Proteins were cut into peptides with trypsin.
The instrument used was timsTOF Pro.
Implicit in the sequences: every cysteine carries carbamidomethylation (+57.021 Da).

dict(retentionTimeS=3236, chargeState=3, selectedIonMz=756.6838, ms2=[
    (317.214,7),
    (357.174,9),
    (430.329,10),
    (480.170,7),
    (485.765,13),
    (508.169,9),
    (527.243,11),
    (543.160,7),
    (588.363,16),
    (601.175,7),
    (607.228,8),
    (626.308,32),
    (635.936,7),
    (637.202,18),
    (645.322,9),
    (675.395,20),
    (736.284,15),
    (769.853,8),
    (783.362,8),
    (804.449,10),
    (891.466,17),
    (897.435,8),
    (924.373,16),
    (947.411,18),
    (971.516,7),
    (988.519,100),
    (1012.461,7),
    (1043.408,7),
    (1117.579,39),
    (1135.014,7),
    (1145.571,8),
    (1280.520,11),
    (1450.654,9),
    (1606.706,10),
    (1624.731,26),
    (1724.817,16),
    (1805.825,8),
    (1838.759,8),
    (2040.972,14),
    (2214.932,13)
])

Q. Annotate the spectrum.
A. 317.21: y3+ | 588.36: y6+ | 675.40: y7+ | 804.45: y8+ | 891.47: y9+ | 988.52: y10+ | 1117.58: y11+ | 1450.65: y14+ | 1624.73: y16+ | 357.17: b3+ | 1280.52: b12+ | 1838.76: b18+ | 485.77: y10-H2O++ | 1606.71: y16-H2O+ | 527.24: b5-H2O+ | 626.31: b6-H2O+ | 947.41: b9-H2O+

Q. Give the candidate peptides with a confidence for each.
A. DLQSTVSSM[+15.9949]GEEPSESGTLIGK (0.99)

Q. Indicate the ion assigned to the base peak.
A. The peak at m/z 988.519 is y10+: the last 10 residues (PSESGTLIGK), charge 1+.